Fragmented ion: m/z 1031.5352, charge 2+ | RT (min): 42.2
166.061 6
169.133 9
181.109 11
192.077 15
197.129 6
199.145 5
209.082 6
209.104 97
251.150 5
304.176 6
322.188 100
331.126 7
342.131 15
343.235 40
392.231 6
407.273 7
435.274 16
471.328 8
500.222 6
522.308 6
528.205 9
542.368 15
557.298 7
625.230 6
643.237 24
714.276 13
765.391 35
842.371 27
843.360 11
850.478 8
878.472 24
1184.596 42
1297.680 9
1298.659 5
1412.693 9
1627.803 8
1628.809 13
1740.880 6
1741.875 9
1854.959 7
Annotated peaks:
343.235: y3 +PVK
471.328: y4 +K
542.368: y5 +A
1412.693: y12
1627.803: y14 +SQ
1740.880: y15 +L
209.104: b2 +AH
322.188: b3 +L
435.274: b4 +L
522.308: b5 +S
304.176: b3-H2O
181.109: a2
169.133: int PV-CO
197.129: int PV
251.150: int HL
1628.809: y14 iso1
1741.875: y15 iso1
ID: AHLLSQEIPDDWDAKPVK [90%]
Elemental formula: C93H144N24O29 | Explained intensity: 55% | Bond coverage: 8 of 17 | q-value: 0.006 | Precursor neutral mass: 2061.056 Da

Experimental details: Recorded for this sample: organism: Pseudodiploria clivosa; material: coral nubbin (tissue with skeleton). The peptides result from digestion with trypsin. The spectra were recorded on Orbitrap Fusion Lumos.